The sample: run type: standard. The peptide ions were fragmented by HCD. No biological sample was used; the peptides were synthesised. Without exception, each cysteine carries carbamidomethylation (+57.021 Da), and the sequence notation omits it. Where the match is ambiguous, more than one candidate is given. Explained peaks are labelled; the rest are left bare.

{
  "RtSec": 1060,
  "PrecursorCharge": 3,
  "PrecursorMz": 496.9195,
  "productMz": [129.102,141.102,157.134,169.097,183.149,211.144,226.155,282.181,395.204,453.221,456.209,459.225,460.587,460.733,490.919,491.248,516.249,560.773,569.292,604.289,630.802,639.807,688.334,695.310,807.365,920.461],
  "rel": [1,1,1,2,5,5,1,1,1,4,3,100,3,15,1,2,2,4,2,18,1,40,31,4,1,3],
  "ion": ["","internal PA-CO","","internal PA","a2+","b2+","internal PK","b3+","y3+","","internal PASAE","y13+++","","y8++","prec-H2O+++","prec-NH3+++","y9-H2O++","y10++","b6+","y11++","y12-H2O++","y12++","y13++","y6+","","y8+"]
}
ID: LPASAEPKGNEYGR
Probability correct: 99%
PTMs: none
Elemental formula: C64H101N19O22
Order not shown by the fragments: A5-E6, P7-K8, G9-E11, Y12-R14